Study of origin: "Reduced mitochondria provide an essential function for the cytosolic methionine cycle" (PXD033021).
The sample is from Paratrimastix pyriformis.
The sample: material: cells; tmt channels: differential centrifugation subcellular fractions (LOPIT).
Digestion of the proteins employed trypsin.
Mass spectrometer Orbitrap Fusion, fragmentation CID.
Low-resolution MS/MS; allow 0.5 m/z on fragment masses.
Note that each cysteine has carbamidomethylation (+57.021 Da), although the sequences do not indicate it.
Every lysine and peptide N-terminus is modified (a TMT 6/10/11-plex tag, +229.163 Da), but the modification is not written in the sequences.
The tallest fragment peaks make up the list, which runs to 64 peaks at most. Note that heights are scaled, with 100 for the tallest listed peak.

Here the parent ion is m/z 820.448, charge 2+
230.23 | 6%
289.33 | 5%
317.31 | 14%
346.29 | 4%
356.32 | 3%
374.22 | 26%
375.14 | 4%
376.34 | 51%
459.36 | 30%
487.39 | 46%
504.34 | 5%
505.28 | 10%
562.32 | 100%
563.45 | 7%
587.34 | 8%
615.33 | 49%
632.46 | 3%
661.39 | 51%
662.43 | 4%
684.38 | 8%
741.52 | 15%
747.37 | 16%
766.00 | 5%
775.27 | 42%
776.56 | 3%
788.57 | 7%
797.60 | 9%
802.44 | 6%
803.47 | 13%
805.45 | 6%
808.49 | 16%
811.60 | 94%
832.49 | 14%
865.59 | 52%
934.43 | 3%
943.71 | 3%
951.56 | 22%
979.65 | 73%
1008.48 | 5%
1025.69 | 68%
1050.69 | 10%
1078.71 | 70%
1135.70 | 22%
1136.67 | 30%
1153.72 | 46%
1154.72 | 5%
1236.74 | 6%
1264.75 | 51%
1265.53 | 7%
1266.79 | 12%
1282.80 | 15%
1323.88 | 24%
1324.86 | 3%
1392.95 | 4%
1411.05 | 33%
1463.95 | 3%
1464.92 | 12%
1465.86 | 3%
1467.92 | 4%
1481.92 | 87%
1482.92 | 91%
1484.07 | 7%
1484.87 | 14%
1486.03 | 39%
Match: SGIQCGFVGEK (prob. 0.99)
PTMs: only the fixed ones; Calculated mass: 1638.8805 Da; Explained intensity: 72%; Bond coverage: 10 of 10; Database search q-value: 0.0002; Protein: PDI protein A prpA (PAPYR_5356, A0ABQ8UHW5); Position in protein: 206-216; Organism: Paratrimastix pyriformis; Neutral mass: 1638.881 Da; Stretches of unproven order: none
Explained peaks: 289.33 (a1); 317.31 (b1); 346.29 (a2); 356.32 (b2-18); 374.22 (b2); 375.14 (b2 M+1); 376.34 (y1); 459.36 (a3); 487.39 (b3); 504.34 (y7-18^2); 505.28 (y2); 562.32 (y3); 563.45 (y3 M+1); 587.34 (a4); 615.33 (b4); 661.39 (y4); 775.27 (b5); 808.49 (y5); 811.60 (prec-18^2); 832.49 (b6); 865.59 (y6); 951.56 (a7); 979.65 (b7); 1008.48 (y7-17); 1025.69 (y7); 1050.69 (a8); 1078.71 (b8); 1135.70 (b9); 1136.67 (y8-17); 1153.72 (y8); 1154.72 (y8 M+1); 1236.74 (a10); 1264.75 (b10); 1266.79 (y9); 1323.88 (y10); 1324.86 (y10 M+1)